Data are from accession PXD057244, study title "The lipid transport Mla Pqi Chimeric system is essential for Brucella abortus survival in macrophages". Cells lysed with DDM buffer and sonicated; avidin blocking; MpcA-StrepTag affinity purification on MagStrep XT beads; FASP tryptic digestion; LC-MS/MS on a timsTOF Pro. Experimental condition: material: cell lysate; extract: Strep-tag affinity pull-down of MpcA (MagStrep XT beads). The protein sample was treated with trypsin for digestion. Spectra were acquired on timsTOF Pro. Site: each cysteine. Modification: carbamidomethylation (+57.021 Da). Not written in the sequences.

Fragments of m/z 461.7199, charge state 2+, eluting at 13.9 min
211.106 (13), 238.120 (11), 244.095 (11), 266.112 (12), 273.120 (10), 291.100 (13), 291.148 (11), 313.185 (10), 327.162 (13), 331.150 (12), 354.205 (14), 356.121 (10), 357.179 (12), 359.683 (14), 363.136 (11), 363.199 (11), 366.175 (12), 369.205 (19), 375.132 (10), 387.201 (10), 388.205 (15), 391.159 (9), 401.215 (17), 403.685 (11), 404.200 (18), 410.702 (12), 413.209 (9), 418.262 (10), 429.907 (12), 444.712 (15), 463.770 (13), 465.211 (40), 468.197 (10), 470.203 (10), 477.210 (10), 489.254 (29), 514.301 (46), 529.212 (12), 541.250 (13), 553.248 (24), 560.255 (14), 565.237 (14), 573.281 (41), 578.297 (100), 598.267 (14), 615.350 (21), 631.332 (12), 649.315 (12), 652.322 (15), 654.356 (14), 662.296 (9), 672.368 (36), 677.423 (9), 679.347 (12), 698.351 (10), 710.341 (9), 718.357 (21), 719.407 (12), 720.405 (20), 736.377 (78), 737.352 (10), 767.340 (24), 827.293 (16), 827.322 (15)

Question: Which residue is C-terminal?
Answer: Lysine, symbol K.

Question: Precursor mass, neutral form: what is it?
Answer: Neutral mass: 921.425 Da; formula: (m/z − 1.00728) × 2.

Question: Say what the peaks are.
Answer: 465.211 -> y4 | 578.297 -> y5 +L | 679.347 -> y6 +T | 736.377 -> y7 +G | 404.200 -> y8^2 +A | 244.095 -> b3 +DAG | 391.159 -> y3-NH3 | 401.215 -> y4-CH4SO | 514.301 -> y5-CH4SO | 615.350 -> y6-CH4SO | 672.368 -> y7-CH4SO | 718.357 -> y7-H2O | 359.683 -> y7-H2O^2

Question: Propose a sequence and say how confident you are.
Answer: DAGTLGNM[+15.9949]K
Chance of being right: 0.99
Could also be: n/a

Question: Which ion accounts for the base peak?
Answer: The ion y5 accounts for m/z 578.297: the last 5 residues (LGNMK), charge 1+.

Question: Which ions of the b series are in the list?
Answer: b3.